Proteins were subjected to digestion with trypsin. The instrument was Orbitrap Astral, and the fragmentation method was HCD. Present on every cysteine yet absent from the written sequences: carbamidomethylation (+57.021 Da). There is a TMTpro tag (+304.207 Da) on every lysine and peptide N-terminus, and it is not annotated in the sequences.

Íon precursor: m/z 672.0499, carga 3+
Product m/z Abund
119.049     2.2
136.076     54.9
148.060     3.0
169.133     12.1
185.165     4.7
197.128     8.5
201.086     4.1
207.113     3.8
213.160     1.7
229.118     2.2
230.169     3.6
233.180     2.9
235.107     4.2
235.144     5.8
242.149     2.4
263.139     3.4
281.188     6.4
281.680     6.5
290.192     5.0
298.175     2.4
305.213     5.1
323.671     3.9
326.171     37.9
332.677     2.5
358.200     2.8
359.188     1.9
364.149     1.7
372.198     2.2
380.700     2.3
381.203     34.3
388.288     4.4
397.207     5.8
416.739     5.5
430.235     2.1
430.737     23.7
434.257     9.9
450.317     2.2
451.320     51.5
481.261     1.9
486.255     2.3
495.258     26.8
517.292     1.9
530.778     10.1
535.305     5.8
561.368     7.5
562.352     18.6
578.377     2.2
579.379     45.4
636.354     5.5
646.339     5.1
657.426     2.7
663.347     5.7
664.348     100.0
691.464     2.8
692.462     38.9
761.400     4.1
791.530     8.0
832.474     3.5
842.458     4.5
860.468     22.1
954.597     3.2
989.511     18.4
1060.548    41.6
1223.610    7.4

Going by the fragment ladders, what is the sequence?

A neutral mass of 2013.128 Da follows from the precursor at m/z 672.0499 with charge 3+.

y series | from C-terminus | start H2O + H+ (19.018):
y1 451.320: +432.302 = K(+304.21)
y2 579.379: +128.059 = Q
y3 692.462: +113.083 = L/I
y4 791.530: +99.068 = V
y5 954.597: +163.067 = Y
Last y ion to whole peptide (MH+): 1059.54 = an unread stretch

b ladder (N-terminus first), start = proton (1.007):
b1 434.257: +433.250 = E with the terminal +304.21
b2 535.305: +101.048 = T
b3 664.348: +129.043 = E
b4 761.400: +97.052 = P
b5 860.468: +99.068 = V
b6 989.511: +129.043 = E
b7 1060.548: +71.037 = A
b8 1223.610: +163.062 = Y

Answer: the peptide is ETEPVEAYVIQK, with calculated mass 2013.128 Da. These steps cannot tell L from I.

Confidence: 99%
Annotated peaks: 451.320 = y1, 579.379 = y2, 290.192 = y2(2+), 692.462 = y3, 791.530 = y4, 954.597 = y5, 434.257 = b1, 535.305 = b2, 664.348 = b3, 761.400 = b4, 860.468 = b5, 989.511 = b6, 1060.548 = b7, 1223.610 = b8, 561.368 = y2-H2O, 562.352 = y2-NH3, 281.680 = y2-NH3(2+), 517.292 = b2-H2O, 646.339 = b3-H2O, 842.458 = b5-H2O, 636.354 = a3, 832.474 = a5, 169.133 = PV-CO internal, 185.165 = VI-CO internal, 197.128 = PV internal, 201.086 = EA internal, 207.113 = AY-CO internal, 213.160 = VI internal, 229.118 = VE internal, 235.107 = AY internal, 235.144 = YV-CO internal, 242.149 = IQ internal, 263.139 = YV internal, 326.171 = EPV internal, 364.149 = EAY internal, 397.207 = PVEA internal, 136.076 = Imm-Y, 305.213 = tag ion